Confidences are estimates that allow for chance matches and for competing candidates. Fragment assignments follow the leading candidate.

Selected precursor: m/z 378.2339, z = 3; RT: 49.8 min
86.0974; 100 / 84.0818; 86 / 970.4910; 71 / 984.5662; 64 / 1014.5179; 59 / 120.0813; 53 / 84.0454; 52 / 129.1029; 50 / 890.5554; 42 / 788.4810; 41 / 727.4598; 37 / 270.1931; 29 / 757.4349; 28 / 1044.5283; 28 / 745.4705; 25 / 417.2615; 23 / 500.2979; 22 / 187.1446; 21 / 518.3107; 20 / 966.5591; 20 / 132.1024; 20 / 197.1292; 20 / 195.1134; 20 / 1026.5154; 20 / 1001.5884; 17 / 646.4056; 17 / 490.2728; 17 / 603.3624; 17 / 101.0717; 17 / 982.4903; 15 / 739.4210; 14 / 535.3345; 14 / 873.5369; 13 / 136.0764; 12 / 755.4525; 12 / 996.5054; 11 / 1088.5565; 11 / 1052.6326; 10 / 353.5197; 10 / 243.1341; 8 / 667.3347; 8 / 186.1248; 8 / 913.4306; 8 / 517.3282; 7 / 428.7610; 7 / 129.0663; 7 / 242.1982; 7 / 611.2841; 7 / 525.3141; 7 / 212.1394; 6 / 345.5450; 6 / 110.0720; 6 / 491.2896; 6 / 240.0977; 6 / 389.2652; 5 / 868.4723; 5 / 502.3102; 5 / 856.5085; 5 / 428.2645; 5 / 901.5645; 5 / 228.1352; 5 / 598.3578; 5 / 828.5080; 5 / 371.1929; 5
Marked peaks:
132.10 y1+
270.19 b2+
417.26 b3+
518.31 b4+
646.41 b5+
745.47 b6+
873.54 b7+
1001.59 b8+
243.13 y2-NH3+
371.19 y3-NH3+
598.36 y5-NH3+
500.30 b4-H2O+
727.46 b6-H2O+
856.51 b7-NH3+
428.26 b7-H2O++
428.76 b7-NH3++
984.57 b8-NH3+
242.20 a2+
389.27 a3+
84.05 Imm-Q-NH3
84.08 Imm-K-NH3
86.10 Imm-L/I
101.07 Imm-Q
120.08 Imm-F
Top candidate: RLFTKVQQI, firm
PTMs: none
Calculated monoisotopic mass: 1131.6764 Da
Precursor mass error: +3.0 ppm
Intensity explained: 49%
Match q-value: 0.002
From protein: 5'-nucleotidase (NT5E, P21589)
Residues: 63-71
Neutral mass: 1131.680 Da
Residues whose order the peaks leave open: R1-L2

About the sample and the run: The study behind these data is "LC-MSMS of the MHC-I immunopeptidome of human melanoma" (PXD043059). In terms of species, the sample is from Homo sapiens. Conditions of this sample: extract: MHC class I immunoprecipitated peptides. Undigested sample; no protease applied. The peptides were measured on orbitrap.